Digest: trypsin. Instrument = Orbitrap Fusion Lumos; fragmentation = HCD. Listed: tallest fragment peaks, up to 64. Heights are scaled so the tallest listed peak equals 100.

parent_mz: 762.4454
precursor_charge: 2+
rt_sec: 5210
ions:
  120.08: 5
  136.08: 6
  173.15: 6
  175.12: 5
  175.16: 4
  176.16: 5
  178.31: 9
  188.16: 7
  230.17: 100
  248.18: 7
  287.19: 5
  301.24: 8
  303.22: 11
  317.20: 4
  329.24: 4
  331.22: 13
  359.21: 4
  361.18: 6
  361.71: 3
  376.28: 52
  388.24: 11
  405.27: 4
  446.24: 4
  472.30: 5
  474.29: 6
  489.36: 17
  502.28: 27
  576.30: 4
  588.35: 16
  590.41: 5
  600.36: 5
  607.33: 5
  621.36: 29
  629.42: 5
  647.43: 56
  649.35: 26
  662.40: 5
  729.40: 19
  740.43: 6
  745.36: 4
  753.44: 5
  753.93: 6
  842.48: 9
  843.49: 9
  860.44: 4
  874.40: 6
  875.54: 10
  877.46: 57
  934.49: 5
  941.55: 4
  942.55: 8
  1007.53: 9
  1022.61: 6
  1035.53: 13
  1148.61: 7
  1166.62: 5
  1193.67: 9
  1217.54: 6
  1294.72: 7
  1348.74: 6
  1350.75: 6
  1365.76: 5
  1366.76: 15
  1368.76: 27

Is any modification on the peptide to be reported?
Yes, the following: a TMT 6/10/11-plex tag on the N-terminus and a TMT 6/10/11-plex tag on K10.

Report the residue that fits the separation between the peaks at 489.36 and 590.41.
The interval measures 101.05 and matches threonine (T), residue mass 101.05.

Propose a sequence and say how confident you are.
{"[+229.1629]-TGNFLDGTLK[+229.1629]": 0.99}

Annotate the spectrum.
m/z 120.08: imm. F
m/z 230.17: tag ion
m/z 303.22: a1
m/z 331.22: b1
m/z 376.28: y1
m/z 388.24: b2
m/z 474.29: a3
m/z 489.36: y2
m/z 502.28: b3
m/z 590.41: y3
m/z 621.36: a4
m/z 629.42: y4-H2O
m/z 647.43: y4
m/z 649.35: b4
m/z 753.44: prec-H2O++
m/z 753.93: prec-NH3++
m/z 860.44: b6-NH3
m/z 875.54: y6
m/z 877.46: b6
m/z 934.49: b7
m/z 1007.53: a8
m/z 1022.61: y7
m/z 1035.53: b8
m/z 1148.61: b9
m/z 1193.67: y9

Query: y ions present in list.
y1, y2, y3, y4, y6, y7 and y9.

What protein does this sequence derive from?
Galactose mutarotase (Galm, Q8K157), residues 282 to 291.